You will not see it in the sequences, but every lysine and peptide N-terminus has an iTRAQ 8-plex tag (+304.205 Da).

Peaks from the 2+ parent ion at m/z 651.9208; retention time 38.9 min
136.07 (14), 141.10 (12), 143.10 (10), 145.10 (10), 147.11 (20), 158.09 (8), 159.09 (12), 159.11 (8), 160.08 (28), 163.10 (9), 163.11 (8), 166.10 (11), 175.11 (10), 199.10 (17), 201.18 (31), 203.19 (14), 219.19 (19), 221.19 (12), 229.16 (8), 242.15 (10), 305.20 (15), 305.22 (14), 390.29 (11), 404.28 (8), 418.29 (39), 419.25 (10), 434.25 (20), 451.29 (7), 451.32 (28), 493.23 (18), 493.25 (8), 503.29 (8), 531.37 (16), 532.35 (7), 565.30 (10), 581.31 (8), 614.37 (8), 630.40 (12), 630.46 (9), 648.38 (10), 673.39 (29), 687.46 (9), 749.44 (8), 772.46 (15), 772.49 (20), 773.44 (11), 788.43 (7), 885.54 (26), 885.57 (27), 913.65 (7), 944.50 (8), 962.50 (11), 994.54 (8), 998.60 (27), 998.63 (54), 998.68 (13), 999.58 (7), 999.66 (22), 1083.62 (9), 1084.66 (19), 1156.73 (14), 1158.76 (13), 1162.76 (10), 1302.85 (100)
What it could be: {"LIVGILQSR": "90%"}
Mods: only the fixed ones | Molecular formula: C52[13C]7H107N16[15N]O15 | Precursor error: -5.2 ppm | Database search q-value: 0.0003 | Species: Thermococcus eurythermalis | Neutral mass: 1301.827 Da | Order taken from the database: Q7-R9
Peaks accounted for:
- b1, 418.29
- y6, 673.39
- y8, 885.57
- b2, 531.37
- y7, 772.46
- b3, 630.46
- b4, 687.46
- y1-NH3, 158.09
- y4, 503.29
- b6, 913.65

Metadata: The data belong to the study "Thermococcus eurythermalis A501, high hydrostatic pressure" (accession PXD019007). Derived from Thermococcus eurythermalis. Quantitative proteomics of the hyperthermophilic, piezophilic archaeon Thermococcus eurythermalis A501 under extreme stresses, here high hydrostatic pressure. Cells grown at 40 MPa (at 85°C and 95°C) were compared with the optimal condition (85°C, pH 7, 2.3% NaCl, 10 MPa), using quadruplicate cultures and 8-plex iTRAQ labelling. Cells lysed in urea/thiourea/CHAPS, reduced, alkylated, acetone precipitated, trypsin digested, 8-plex iTRAQ labelled, pooled, SCX fractionated into 20 fractions; nano-LC C18 35 min gradient, TripleTOF 5600 IDA. Sample details: strain: A501; material: cells; medium: Thermococcales rich medium; genome: CP008887-CP008888. The proteins underwent trypsin digestion. Instrument used: TripleTOF 5600.